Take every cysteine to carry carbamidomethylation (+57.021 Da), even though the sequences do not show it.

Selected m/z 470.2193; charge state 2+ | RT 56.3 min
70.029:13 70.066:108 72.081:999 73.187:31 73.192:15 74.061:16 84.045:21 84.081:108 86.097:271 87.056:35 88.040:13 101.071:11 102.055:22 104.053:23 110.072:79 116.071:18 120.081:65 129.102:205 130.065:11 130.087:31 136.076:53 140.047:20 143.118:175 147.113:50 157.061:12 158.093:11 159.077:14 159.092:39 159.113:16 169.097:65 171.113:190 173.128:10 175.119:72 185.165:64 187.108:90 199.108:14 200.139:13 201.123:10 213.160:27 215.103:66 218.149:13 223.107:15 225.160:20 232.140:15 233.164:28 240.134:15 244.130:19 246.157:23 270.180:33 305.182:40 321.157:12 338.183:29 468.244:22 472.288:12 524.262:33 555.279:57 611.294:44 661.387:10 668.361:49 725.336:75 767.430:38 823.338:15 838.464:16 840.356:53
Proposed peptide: VDNSWYR
Confidence in the match: fairly confident
Chemical formula: C42H58N12O13; Calculated monoisotopic mass: 938.4246 Da; Error: -0.6 ppm; Share of listed intensity explained: 43%; Backbone bonds with an ion: 6 of 6; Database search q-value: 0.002; Source protein: Staphylococcal nuclease domain-containing protein 1 (NEMVEDRAFT_v1g183195, A7RXU0); Protein positions: 731-737; Protein's organism: Nematostella vectensis; Precursor neutral mass: 938.424 Da
Fragment matches: 175.12 (y_1), 338.18 (y_2), 524.26 (y_3), 611.29 (y_4), 725.34 (y_5), 840.36 (y_6), 215.10 (b_2), 158.09 (y_1-17), 321.16 (y_2-17), 823.34 (y_6-17), 187.11 (a_2), 72.08 (immonium V), 87.06 (immonium N), 88.04 (immonium D), 136.08 (immonium Y), 159.09 (immonium W)

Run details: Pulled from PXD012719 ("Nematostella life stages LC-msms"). Species of origin: Nematostella vectensis. The proteins were cleaved with trypsin. Peptides were fragmented with HCD and the spectra were recorded on Q Exactive.